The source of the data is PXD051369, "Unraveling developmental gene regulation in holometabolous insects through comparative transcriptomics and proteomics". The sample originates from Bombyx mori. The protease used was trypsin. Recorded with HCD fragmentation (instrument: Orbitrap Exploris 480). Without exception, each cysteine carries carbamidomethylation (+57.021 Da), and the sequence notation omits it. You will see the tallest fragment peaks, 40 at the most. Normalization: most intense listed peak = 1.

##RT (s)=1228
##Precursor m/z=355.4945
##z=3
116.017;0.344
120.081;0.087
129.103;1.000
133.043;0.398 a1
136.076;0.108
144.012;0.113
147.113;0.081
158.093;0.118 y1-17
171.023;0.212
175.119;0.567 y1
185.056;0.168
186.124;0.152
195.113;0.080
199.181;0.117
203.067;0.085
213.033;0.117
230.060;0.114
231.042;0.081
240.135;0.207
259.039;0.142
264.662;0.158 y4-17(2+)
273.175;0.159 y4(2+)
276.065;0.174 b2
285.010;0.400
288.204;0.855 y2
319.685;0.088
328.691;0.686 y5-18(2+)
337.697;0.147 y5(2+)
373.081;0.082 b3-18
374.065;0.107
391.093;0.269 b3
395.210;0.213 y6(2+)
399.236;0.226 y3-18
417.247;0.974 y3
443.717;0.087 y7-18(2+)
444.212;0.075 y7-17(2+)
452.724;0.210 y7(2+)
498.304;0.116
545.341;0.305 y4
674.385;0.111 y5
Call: CDDEKELR (confidence 99%)
PTMs: only the fixed ones; Molecular formula: C41H69N13O18S; Mass error: +1.2 ppm; Backbone bonds with an ion: 7 of 7; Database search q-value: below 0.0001; Neutral mass: 1063.462 Da; Residues whose order the peaks leave open: none